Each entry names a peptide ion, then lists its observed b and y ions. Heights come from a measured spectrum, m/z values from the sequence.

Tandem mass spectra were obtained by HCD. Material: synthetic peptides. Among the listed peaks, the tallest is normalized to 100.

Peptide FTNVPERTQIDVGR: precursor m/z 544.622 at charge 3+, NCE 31
175.119|2 <y1>
249.123|6 <b2>
331.209|16 <y3>
363.166|7 <b3>
446.236|2 <y4>
462.235|3 <b4>
472.767|3 <y8 2+>
537.289|2 <y9 2+>
559.320|1 <y5>
585.815|100 <y10 2+>
635.349|16 <y11 2+>
692.371|61 <y12 2+>
742.894|21 <y13 2+>
788.426|2 <y7>

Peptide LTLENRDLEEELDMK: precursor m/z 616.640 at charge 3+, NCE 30
147.113|43 <y1>
215.139|57 <b2>
278.153|89 <y2>
393.180|15 <y3>
506.264|13 <y4>
635.307|11 <y5>
696.327|30 <y11 2+>
760.849|40 <y12 2+>
764.349|13 <y6>
785.883|2 <b13 2+>
817.391|100 <y13 2+>
842.437|9 <b7>
867.914|72 <y14 2+>
893.392|4 <y7>
1006.476|2 <y8>
1213.606|2 <b10>

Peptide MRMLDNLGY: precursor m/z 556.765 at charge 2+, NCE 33
182.081|64 <y1>
239.103|43 <y2>
288.149|3 <b2>
352.187|2 <y3>
381.175|5 <b6 2+>
419.189|3 <b3>
437.717|3 <b7 2+>
532.273|8 <b4>
647.300|34 <b5>
761.343|100 <b6>
874.427|34 <b7>
931.449|43 <b8>

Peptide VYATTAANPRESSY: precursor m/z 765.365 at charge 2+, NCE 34
182.081|8 <y1>
263.139|100 <b2>
269.113|6 <y2>
334.176|26 <b3>
435.224|5 <b4>
641.289|4 <y5>
738.342|66 <y6>
852.385|36 <y7>
923.422|62 <y8>
994.459|56 <y9>
1095.506|52 <y10>
1196.554|45 <y11>
1267.591|61 <y12>
1430.655|5 <y13>

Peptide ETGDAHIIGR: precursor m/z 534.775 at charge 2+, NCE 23
175.119|25 <y1>
231.098|38 <b2>
232.140|63 <y2>
333.706|49 <y6 2+>
345.224|72 <y3>
403.146|19 <b4>
419.730|100 <y8 2+>
458.309|60 <y4>
470.254|94 <y9 2+>
474.183|21 <b5>
595.367|57 <y5>
611.242|49 <b6>
666.405|39 <y6>
724.326|28 <b7>
837.410|32 <b8>
838.453|80 <y8>

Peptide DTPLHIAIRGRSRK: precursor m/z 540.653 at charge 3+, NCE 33
147.113|21 <y1>
217.082|21 <b2>
314.135|2 <b3>
427.219|2 <b4>
472.299|12 <y8 2+>
528.841|21 <y9 2+>
597.371|40 <y10 2+>
653.913|23 <y11 2+>
702.439|100 <y12 2+>

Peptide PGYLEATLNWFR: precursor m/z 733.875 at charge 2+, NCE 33
155.081|64 <b2>
175.119|27 <y1>
318.145|100 <b3>
322.187|7 <y2>
431.229|18 <b4>
508.267|7 <y3>
560.271|16 <b5>
622.310|17 <y4>
735.394|17 <y5>
836.441|46 <y6>
907.478|78 <y7>
1036.521|93 <y8>
1149.605|54 <y9>
1312.668|17 <y10>
1369.690|31 <y11>

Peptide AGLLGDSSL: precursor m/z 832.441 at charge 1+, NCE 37
129.066|5 <b2>
219.134|15 <y2>
242.150|100 <b3>
306.166|7 <y3>
355.234|11 <b4>
412.255|5 <b5>
421.193|3 <y4>
478.214|7 <y5>
527.282|8 <b6>
591.298|10 <y6>
614.314|4 <b7>

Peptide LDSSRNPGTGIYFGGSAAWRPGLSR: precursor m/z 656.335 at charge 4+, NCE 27
175.119|3 <y1>
229.118|8 <b2>
414.204|2 <b8 2+>
454.574|4 <y13 3+>
464.728|3 <b9 2+>
471.767|2 <y8 2+>
493.239|12 <b10 2+>
507.286|3 <y9 2+>
508.928|6 <y14 3+>
529.309|2 <y5>
549.781|12 <b11 2+>
550.802|3 <y10 2+>
559.283|1 <b5>
579.312|14 <y11 2+>
607.823|90 <y12 2+>
631.312|6 <b12 2+>
650.671|4 <y19 3+>
673.326|6 <b6>
681.357|89 <y13 2+>
704.846|2 <b13 2+>
731.027|1 <b21 3+>
733.357|2 <b14 2+>
740.719|1 <y21 3+>
750.035|6 <b22 3+>
762.889|100 <y14 2+>
769.730|2 <y22 3+>
787.729|2 <b23 3+>
798.740|16 <y23 3+>
819.431|5 <y15 2+>
827.401|3 <b8>
837.083|10 <y24 3+>
847.942|13 <y16 2+>
898.466|6 <y17 2+>
926.976|2 <y18 2+>
928.448|5 <b9>
985.470|18 <b10>
1098.554|14 <b11>
1261.617|3 <b12>

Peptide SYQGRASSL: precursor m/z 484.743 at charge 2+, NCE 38
132.102|11 <y1>
219.134|9 <y2>
251.103|8 <b2>
533.304|4 <y5>
590.326|66 <y6>
592.284|4 <b5>
663.321|2 <b6>
718.384|100 <y7>
750.353|4 <b7>
837.385|2 <b8>
881.448|2 <y8>

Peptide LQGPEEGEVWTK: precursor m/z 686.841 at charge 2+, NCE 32
147.113|12 <y1>
242.150|59 <b2>
248.160|25 <y2>
299.171|16 <b3>
434.240|37 <y3>
533.308|22 <y4>
537.759|25 <y9 2+>
566.269|10 <y10 2+>
630.299|4 <y11 2+>
662.351|5 <y5>
719.372|37 <y6>
840.373|2 <b8>
848.415|22 <y7>
939.442|2 <b9>
977.457|10 <y8>
1074.510|21 <y9>
1131.532|100 <y10>

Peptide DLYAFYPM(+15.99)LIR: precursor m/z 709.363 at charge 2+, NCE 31
175.119|10 <y1>
229.118|57 <b2>
288.203|3 <y2>
323.191|13 <y5 2+>
392.182|64 <b3>
401.287|3 <y3>
404.723|6 <y6 2+>
463.219|31 <b4>
610.287|9 <b5>
645.375|100 <y5>
808.439|76 <y6>
955.507|88 <y7>
1026.544|66 <y8>
1189.607|18 <y9>

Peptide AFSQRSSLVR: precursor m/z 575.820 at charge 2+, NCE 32
175.119|100 <y1>
219.113|18 <b2>
274.187|3 <y2>
306.145|3 <b3>
359.222|2 <y6 2+>
382.688|2 <b7 2+>
423.251|5 <y7 2+>
466.767|5 <y8 2+>
474.303|5 <y4>
540.301|7 <y9 2+>
561.336|27 <y5>
590.305|7 <b5>
677.337|2 <b6>
764.369|7 <b7>
877.453|25 <b8>
976.521|33 <b9>